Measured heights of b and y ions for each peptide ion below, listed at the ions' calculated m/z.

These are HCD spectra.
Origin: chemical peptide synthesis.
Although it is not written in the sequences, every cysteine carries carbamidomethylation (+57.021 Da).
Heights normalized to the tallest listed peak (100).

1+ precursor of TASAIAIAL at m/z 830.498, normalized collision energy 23
[203.139 3] [y2] [331.161 12] [b4] [387.260 4] [y4] [444.245 25] [b5]
[500.344 4] [y5] [515.282 100] [b6] [628.366 88] [b7] [699.404 60] [b8]

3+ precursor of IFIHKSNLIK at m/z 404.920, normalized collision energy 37
[147.113 100] [y1] [244.166 4] [y4^2+] [260.197 35] [y2] [261.160 22] [b2]
[373.281 8] [y3] [420.259 61] [y7^2+] [476.801 5] [y8^2+] [487.324 6] [y4]
[574.356 43] [y5] [702.451 49] [y6] [839.510 21] [y7] [840.473 18] [b7]

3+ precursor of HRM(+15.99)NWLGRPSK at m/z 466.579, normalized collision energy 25
[147.113 5] [y1] [221.105 1] [b3^2+] [234.145 1] [y2] [272.664 1] [y5^2+]
[278.126 10] [b4^2+] [294.167 4] [b2] [329.206 5] [y6^2+] [331.198 4] [y3]
[371.166 56] [b5^2+] [422.245 3] [y7^2+] [427.708 40] [b6^2+] [456.219 2] [b7^2+]
[479.267 1] [y8^2+] [534.269 6] [b8^2+] [544.320 100] [y5] [552.785 5] [y9^2+]
[555.246 7] [b4] [626.312 8] [b10^2+] [630.835 10] [y10^2+] [657.404 44] [y6]
[741.325 5] [b5] [843.484 5] [y7]

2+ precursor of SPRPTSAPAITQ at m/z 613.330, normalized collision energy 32
[147.076 64] [y1] [185.092 1] [b2] [248.124 100] [y2] [341.193 7] [b3]
[349.185 5] [b7^2+] [361.208 3] [y3] [397.711 18] [b8^2+] [433.230 13] [b9^2+]
[489.772 2] [b10^2+] [529.298 9] [y5] [539.294 2] [b5] [540.296 10] [b11^2+]
[626.326 6] [b6] [697.363 56] [b7] [794.416 2] [b8] [865.453 84] [b9]
[978.537 62] [b10] [1079.584 16] [b11]

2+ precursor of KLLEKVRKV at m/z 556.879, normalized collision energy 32
[242.186 12] [b2] [246.181 5] [y2] [355.270 10] [b3] [402.282 9] [y3]
[434.292 6] [b7^2+] [436.290 28] [y7^2+] [484.313 6] [b4] [492.832 30] [y8^2+]
[498.340 17] [b8^2+] [501.351 14] [y4] [629.446 27] [y5] [758.488 53] [y6]
[867.577 5] [b7] [871.572 100] [y7] [984.656 45] [y8]

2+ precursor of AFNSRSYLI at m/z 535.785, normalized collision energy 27
[132.102 42] [y1] [219.113 22] [b2] [245.186 24] [y2] [332.164 1] [b6^2+]
[333.156 3] [b3] [413.696 4] [b7^2+] [420.188 1] [b4] [470.238 4] [b8^2+]
[500.267 2] [y8^2+] [576.289 7] [b5] [651.382 4] [y5] [663.321 9] [b6]
[738.414 19] [y6] [826.384 83] [b7] [852.457 100] [y7] [939.468 81] [b8]
[999.526 3] [y8]

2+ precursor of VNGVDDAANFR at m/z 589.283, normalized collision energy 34
[175.119 10] [y1] [214.119 21] [b2] [271.140 38] [b3] [322.187 5] [y2]
[347.169 1] [y6^2+] [370.208 1] [b4] [436.230 8] [y3] [454.217 2] [y8^2+]
[507.267 18] [y4] [578.305 56] [y5] [693.331 39] [y6] [808.358 100] [y7]
[907.427 15] [y8] [964.448 53] [y9] [1078.491 11] [y10]

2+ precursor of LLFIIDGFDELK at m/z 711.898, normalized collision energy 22
[147.113 2] [y1] [227.175 45] [b2] [260.197 3] [y2] [374.244 59] [b3]
[389.239 2] [y3] [468.737 4] [y8^2+] [487.328 45] [b4] [504.266 2] [y4]
[525.279 2] [y9^2+] [598.814 51] [y10^2+] [600.412 18] [b5] [651.335 4] [y5]
[655.356 4] [y11^2+] [708.356 6] [y6] [715.439 1] [b6] [772.460 2] [b7]
[823.383 76] [y7] [919.529 1] [b8] [936.467 100] [y8] [1034.556 1] [b9]
[1049.551 36] [y9] [1163.598 2] [b10] [1196.620 54] [y10] [1276.682 1] [b11]
[1309.704 2] [y11]

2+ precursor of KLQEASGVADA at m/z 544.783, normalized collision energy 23
[205.082 92] [y2] [242.186 3] [b2] [276.119 35] [y3] [329.182 1] [b6^2+]
[357.693 3] [b7^2+] [370.245 11] [b3] [375.187 2] [y4] [407.227 27] [b8^2+]
[432.209 5] [y5] [442.745 19] [b9^2+] [499.287 9] [b4] [500.259 18] [b10^2+]
[519.241 6] [y6] [570.325 18] [b5] [590.278 3] [y7] [657.357 14] [b6]
[714.378 50] [b7] [719.321 3] [y8] [813.446 100] [b8] [847.379 1] [y9]
[884.484 94] [b9] [999.511 17] [b10]

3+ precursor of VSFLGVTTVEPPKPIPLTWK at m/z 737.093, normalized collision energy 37
[147.113 19] [y1] [187.108 22] [b2] [333.192 29] [y2] [334.176 11] [b3]
[434.240 20] [y3] [447.260 2] [b4] [491.808 3] [y8^2+] [504.282 5] [b5]
[540.334 3] [y9^2+] [588.861 49] [y10^2+] [603.350 2] [b6] [644.377 81] [y5]
[753.440 6] [y13^2+] [803.964 11] [y14^2+] [854.513 44] [y7] [882.009 10] [y16^2+]
[938.551 3] [y17^2+] [982.608 7] [y8] [1079.661 16] [y9] [1176.714 100] [y10]
[1305.757 11] [y11] [1404.825 6] [y12] [1505.873 4] [y13] [1606.920 3] [y14]

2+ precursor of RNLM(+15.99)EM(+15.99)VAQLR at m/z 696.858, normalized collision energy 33
[175.119 100] [y1] [271.151 8] [b2] [288.203 7] [y2] [404.178 10] [b6^2+]
[487.299 9] [y4] [660.313 17] [b5] [906.417 9] [b7] [1105.513 8] [b9]

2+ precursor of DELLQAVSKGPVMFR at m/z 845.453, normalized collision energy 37
[175.119 34] [y1] [245.077 100] [b2] [322.187 6] [y2] [358.161 63] [b3]
[453.228 4] [y3] [471.245 12] [b4] [546.305 4] [y10^2+] [649.349 10] [y5]
[706.370 34] [y6] [834.465 15] [y7] [921.497 42] [y8] [1020.566 31] [y9]
[1091.603 35] [y10] [1219.662 25] [y11] [1332.746 7] [y12]